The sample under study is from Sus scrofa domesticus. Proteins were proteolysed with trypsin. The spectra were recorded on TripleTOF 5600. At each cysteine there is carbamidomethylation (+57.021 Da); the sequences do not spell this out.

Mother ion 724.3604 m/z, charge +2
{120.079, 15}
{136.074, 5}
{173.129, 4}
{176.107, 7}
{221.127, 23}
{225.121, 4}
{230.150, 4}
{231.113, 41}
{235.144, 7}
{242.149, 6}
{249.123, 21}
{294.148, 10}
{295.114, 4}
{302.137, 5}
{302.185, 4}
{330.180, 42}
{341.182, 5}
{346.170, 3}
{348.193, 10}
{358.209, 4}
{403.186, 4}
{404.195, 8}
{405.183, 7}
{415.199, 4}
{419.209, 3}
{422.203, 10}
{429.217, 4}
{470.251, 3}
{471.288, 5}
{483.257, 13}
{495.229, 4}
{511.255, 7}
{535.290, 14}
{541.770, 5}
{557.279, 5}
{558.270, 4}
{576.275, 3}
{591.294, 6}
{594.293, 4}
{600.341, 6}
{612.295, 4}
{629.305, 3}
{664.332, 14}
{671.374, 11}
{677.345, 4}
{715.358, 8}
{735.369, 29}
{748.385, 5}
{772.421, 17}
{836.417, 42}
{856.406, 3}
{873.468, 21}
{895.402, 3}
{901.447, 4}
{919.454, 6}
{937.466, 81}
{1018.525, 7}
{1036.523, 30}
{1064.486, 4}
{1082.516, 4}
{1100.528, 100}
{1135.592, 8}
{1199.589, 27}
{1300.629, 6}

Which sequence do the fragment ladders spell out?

In neutral form, the 2+ precursor at m/z 724.3604 has a mass of 1446.706 Da.

y ladder, starting at 19.018 for water plus a proton, read from the C-terminus:
y2 294.148: +275.130 = a gap (could be F + Q, or K + M(+15.99), in either order)
y3 422.203: +128.055 = Q
y4 535.290: +113.087 = L/I
y5 664.332: +129.042 = E
y6 735.369: +71.037 = A
y7 836.417: +101.048 = T
y8 937.466: +101.049 = T
y9 1100.528: +163.062 = Y
y10 1199.589: +99.061 = V
Remainder from the last y ion to MH+: 248.12 = a gap (could be F + T, in either order)

b series, N-terminal end first, starting from the mass of a proton (1.007):
b2 249.123: +248.116 = a gap (could be F + T, in either order)
b3 348.193: +99.070 = V
b4 511.255: +163.062 = Y

Sequence with mass gaps: [248.116]VYTTAELQ[275.130]. Any L could be I.

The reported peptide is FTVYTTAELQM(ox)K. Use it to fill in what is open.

FT accounts for the 248.116 gap (calc. 248.116).
M(ox)K accounts for the 275.130 gap (calc. 275.130).
Whole peptide: calculated 1446.706 Da, measured 1446.706.

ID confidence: high
Fragment matches:
imm. F: 120.079
imm. Y: 136.074
a_2: 221.127
y_2-CH4SO: 230.150
b_2-H2O: 231.113
internal LQ: 242.149
b_2: 249.123
y_2: 294.148
internal TAE: 302.137
b_3-H2O: 330.180
b_3: 348.193
y_3-CH4SO: 358.209
y_3-H2O: 404.195
y_3-NH3: 405.183
y_3: 422.203
y_4-CH4SO: 471.288
a_4: 483.257
b_4: 511.255
y_4: 535.290
y_10-H2O++: 591.294
b_5-H2O: 594.293
y_5: 664.332
y_6-CH4SO: 671.374
p-H2O++: 715.358
y_6: 735.369
y_7-CH4SO: 772.421
y_7: 836.417
y_8-CH4SO: 873.468
y_8-H2O: 919.454
y_8: 937.466
y_9-CH4SO: 1036.523
y_9-H2O: 1082.516
y_9: 1100.528
y_10-CH4SO: 1135.592
y_10: 1199.589